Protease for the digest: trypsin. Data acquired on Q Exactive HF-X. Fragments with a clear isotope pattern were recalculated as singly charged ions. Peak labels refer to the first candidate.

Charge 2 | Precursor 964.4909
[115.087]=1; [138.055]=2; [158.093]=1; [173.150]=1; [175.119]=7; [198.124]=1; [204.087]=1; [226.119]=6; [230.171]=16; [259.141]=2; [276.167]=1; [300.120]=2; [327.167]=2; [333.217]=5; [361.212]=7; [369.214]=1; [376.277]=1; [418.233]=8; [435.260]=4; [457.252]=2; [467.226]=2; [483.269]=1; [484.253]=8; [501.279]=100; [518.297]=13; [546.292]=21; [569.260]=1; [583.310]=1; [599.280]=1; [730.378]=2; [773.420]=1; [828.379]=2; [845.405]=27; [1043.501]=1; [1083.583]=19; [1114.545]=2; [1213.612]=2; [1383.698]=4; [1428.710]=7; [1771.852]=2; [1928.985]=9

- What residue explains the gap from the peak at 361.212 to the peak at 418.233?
  A residue mass of 57.021, that of glycine (G), matches the observed gap of 57.021.

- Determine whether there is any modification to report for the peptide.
  Yes, list a TMT 6/10/11-plex tag on the N-terminus.

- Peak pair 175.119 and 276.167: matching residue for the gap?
  Between the peaks lies a gap of 101.048, matching threonine (T), for which the residue mass is 101.048.

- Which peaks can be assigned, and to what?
  - y1, 175.119
- y2, 276.167
- y4, 501.279
- y10, 1083.583
- b1, 361.212
- b2, 418.233
- b3, 546.292
- b5, 730.378
- b6, 845.405
- b8, 1043.501
- b9, 1114.545
- b10, 1213.612
- y1-NH3, 158.093
- y2-NH3, 259.141
- y4-H2O, 483.269
- y4-NH3, 484.253
- y5-NH3, 599.280
- b6-NH3, 828.379
- a1, 333.217
- a3, 518.297
- internal QP-CO, 198.124
- internal QP, 226.119
- internal PSD, 300.120
- internal PQT, 327.167
- internal PTAV, 369.214
- internal PSDPTA, 569.260
- internal PTAVVD, 583.310
- whole tag, 230.171

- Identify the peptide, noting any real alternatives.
  (tmt)-MGQPSDPTAVVDPQTR
How sure: 99%

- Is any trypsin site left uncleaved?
  No.

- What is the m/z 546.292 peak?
  m/z 546.292 is identified as b3, representing the first 3 residues (MGQ), charge 1+.